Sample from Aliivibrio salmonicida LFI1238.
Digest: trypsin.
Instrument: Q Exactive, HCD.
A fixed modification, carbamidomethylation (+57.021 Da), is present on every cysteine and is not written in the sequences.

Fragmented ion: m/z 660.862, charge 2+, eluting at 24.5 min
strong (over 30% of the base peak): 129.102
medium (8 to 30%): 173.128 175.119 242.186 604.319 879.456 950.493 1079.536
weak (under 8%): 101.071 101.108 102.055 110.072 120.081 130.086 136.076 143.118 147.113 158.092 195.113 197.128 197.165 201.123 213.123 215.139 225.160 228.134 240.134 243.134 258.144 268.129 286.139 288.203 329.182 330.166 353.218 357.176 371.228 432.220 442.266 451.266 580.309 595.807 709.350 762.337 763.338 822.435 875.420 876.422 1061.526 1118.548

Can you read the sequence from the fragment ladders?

At charge 2+, a precursor m/z of 660.862 gives a neutral mass of 1319.709 Da.

y-ion series, C-terminus onward, starting at 19.018 (water plus a proton):
y1 175.119: +156.101 = R
y2 288.203: +113.084 = L/I
y3 451.266: +163.063 = Y
y4 580.309: +129.043 = E
y5 709.350: +129.041 = E
y6 822.435: +113.085 = L/I
y7 879.456: +57.021 = G
y8 950.493: +71.037 = A
y9 1079.536: +129.043 = E
From the last y ion to the whole peptide (MH+): 241.18 = a mass that would fit K + L/I

b ions, from the N-terminus, starting at a proton (1.007):
b2 242.186: +241.179 = a mass that would fit K + L/I
b3 371.228: +129.042 = E
b4 442.266: +71.038 = A

Sequence with mass gaps: [241.179 Da]EAGLEEYLR. Leu and Ile weigh the same, so both are written L.

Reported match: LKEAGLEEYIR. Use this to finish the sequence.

- LK: calculated 241.179, observed 241.179
The whole peptide comes to 1319.709 Da, against 1319.709 measured.

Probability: 0.99
Peak annotations:
- K immonium, 101.108
- E immonium, 102.055
- Y immonium, 136.076
- y1-NH3, 158.092
- y1, 175.119
- int(LE-CO), 215.139
- b2-NH3, 225.160
- int(KE-H2O), 240.134
- b2, 242.186
- int(LE), 243.134
- int(KE), 258.144
- y2, 288.203
- int(KEA), 329.182
- b3-H2O, 353.218
- b3, 371.228
- b4, 442.266
- y3, 451.266
- y4, 580.309
- y10-NH3++, 595.807
- y10++, 604.319
- y5, 709.350
- y6, 822.435
- y7, 879.456
- y8, 950.493
- y9-H2O, 1061.526
- y9, 1079.536
Probably co-isolated: TVEILNTDAEGR, 2+, precursor 659.34. Ions: b2 201.123, b3 330.166, y4 432.220, y7 762.337, y8 875.420